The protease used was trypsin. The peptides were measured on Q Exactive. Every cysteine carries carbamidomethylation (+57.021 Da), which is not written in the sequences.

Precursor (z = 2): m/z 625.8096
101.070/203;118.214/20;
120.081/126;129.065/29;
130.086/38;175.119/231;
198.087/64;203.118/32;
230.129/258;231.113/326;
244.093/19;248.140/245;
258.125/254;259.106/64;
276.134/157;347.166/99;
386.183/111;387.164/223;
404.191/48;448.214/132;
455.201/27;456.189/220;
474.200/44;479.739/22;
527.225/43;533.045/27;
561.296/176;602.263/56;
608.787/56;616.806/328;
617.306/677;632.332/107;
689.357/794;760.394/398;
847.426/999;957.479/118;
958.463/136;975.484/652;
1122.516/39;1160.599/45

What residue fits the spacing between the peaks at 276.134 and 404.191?
Subtraction gives 128.057, which matches the residue mass of glutamine (Q) (128.059).

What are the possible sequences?
1. QFQSAGALTGDR [high, 99%]

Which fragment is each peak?
847.426 y9, 689.357 y7, 975.484 y10, 760.394 y8, 616.806 precursor-H2O^2+, 258.125 b2-H2O, 248.140 a2, 175.119 y1, 387.164 b3-NH3, 101.070 a1, 561.296 y5, 276.134 b2, 958.463 y10-NH3, 448.214 y4, 120.081 immonium F, 957.479 y10-H2O, 386.183 b3-H2O, 632.332 y6, 347.166 y3, 259.106 b2-NH3, 404.191 b3, 474.200 b4-NH3, 129.065 internal-AG

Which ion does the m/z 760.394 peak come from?
Assignment for m/z 760.394: y8, i.e. the last 8 residues (AGALTGDR), charge 1+.